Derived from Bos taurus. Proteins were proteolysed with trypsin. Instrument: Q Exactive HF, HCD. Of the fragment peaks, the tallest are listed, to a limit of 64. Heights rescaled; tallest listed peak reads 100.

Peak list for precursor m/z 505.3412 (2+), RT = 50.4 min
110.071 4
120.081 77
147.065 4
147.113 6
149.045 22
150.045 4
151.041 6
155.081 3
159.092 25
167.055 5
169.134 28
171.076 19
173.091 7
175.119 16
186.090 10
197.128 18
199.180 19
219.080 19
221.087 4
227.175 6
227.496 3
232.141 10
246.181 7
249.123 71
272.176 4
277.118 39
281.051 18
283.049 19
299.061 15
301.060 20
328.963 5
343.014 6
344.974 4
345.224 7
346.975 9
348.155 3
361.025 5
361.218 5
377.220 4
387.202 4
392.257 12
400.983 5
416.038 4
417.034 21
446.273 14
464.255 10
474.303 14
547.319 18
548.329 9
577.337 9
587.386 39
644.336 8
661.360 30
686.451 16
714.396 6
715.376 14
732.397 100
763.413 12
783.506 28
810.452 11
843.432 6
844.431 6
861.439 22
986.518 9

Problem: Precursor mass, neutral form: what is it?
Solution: Computed: 1008.668 Da. Method: (m/z − 1.00728) × 2.

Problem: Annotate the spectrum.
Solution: 175.119 y1, 361.218 y3, 474.303 y4, 587.386 y5, 686.451 y6, 783.506 y7, 392.257 y7++, 227.175 b2, 199.180 a2

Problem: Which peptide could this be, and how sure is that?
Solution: {"LLPVILSVR": "99%"}
Further peaks fit a co-eluting peptide: DMWLSMVK/2 at m/z 505.25, with 147.113 y1, 246.181 y2, 377.220 y3, 464.255 y4, 577.337 y5, 763.413 y6